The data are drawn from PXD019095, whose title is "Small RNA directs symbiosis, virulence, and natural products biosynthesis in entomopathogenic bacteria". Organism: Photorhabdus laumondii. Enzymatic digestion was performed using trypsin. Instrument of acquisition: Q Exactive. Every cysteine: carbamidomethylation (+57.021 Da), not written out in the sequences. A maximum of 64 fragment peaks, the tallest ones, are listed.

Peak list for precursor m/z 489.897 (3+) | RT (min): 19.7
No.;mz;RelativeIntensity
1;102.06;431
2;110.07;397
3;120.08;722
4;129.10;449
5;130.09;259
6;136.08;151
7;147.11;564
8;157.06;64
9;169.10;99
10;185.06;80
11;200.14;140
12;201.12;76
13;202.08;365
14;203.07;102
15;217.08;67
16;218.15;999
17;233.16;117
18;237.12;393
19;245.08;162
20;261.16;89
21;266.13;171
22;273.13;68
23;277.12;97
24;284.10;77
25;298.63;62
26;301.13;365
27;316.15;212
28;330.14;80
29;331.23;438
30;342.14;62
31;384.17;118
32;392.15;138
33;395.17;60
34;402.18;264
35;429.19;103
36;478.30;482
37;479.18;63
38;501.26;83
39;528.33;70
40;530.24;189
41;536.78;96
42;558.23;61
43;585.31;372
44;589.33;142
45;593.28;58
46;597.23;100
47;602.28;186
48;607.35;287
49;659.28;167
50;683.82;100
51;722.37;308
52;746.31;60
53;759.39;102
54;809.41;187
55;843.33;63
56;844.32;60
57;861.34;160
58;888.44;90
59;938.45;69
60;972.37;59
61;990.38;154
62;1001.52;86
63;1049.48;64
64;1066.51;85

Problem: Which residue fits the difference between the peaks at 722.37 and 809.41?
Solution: Difference 87.04, in line with serine (S) (residue mass 87.03).

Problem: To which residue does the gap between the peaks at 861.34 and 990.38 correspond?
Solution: Between the peaks lies a gap of 129.04, matching glutamate (E), for which the residue mass is 129.04.

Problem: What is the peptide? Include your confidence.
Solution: TYHQESDEFIAK
Certainty: 99%

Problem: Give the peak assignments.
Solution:
E immonium: 102.06
H immonium: 110.07
F immonium: 120.08
y1-H2O: 129.10
y1-NH3: 130.09
Y immonium: 136.08
y1: 147.11
int. SD-H2O: 185.06
y2-H2O: 200.14
y2-NH3: 201.12
int. SD: 203.07
int. ES: 217.08
y2: 218.15
int. FI-CO: 233.16
a2: 237.12
int. DE: 245.08
int. FI: 261.16
int. HQ: 266.13
int. YH-CO: 273.13
int. EF: 277.12
int. YH: 301.13
b5²⁺: 330.14
y3: 331.23
b3-H2O: 384.17
int. DEF: 392.15
int. HQE: 395.17
b3: 402.18
int. YHQ: 429.19
y4: 478.30
int. SDEF: 479.18
b4: 530.24
int. YHQE: 558.23
y5-H2O: 589.33
y10-H2O²⁺: 593.28
y10²⁺: 602.28
y5: 607.35
b5: 659.28
y11²⁺: 683.82
y6: 722.37
b6: 746.31
y7: 809.41
b7-H2O: 843.33
b7-NH3: 844.32
b7: 861.34
y8: 938.45
b8-H2O: 972.37
b8: 990.38
y9-NH3: 1049.48
y9: 1066.51
Further peaks fit a co-eluting peptide: SNVPALEACPQKR/3 at m/z 490.59, with b2 202.08, y4 528.33, y6 759.39, y7 888.44, y8 1001.52